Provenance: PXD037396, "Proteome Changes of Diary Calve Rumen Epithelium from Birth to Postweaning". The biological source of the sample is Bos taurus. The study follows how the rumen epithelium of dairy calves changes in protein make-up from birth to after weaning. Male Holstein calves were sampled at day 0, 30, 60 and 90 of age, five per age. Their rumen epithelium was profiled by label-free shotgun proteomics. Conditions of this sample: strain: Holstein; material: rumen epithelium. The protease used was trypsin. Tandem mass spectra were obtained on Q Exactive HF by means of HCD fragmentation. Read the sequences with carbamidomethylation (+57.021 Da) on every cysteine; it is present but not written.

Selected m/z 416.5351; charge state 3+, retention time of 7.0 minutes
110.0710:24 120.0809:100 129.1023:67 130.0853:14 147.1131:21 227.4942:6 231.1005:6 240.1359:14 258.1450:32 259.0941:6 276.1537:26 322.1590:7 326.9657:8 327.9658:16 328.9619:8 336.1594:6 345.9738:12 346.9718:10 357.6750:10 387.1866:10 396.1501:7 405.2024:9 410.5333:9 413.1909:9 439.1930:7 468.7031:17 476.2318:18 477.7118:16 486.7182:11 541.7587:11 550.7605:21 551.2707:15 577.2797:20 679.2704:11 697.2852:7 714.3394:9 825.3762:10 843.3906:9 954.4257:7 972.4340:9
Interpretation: FKEEHTAEEK
Estimated probability: 0.99
Mods: none
Calculated mass: 1246.5830 Da
Error: +0.4 ppm
Share of listed intensity explained: 78%
Bond coverage: 7 of 9
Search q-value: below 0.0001
Measured neutral mass: 1246.583 Da
Explained peaks:
110.0710 24 H immonium
120.0809 100 F immonium
129.1023 67 y1-H2O+
130.0853 14 y1-NH3+
147.1131 21 y1+
227.4942 6 unknown
231.1005 6 unknown
240.1359 14 unknown
258.1450 32 y2-H2O+
259.0941 6 unknown
276.1537 26 y2+
322.1590 7 unknown
326.9657 8 unknown
327.9658 16 unknown
328.9619 8 unknown
336.1594 6 b5++
345.9738 12 unknown
346.9718 10 unknown
357.6750 10 y6++
387.1866 10 y3-H2O+
396.1501 7 internal-EEH
405.2024 9 y3+
410.5333 9 precursor-H2O+++
413.1909 9 b7-H2O++
439.1930 7 internal-EHTA
468.7031 17 unknown
476.2318 18 y4+
477.7118 16 b8-H2O++
486.7182 11 b8++
541.7587 11 y9-H2O++
550.7605 21 y9++
551.2707 15 unknown
577.2797 20 y5+
679.2704 11 unknown
697.2852 7 unknown
714.3394 9 y6+
825.3762 10 b7-H2O+
843.3906 9 b7+
954.4257 7 b8-H2O+
972.4340 9 b8+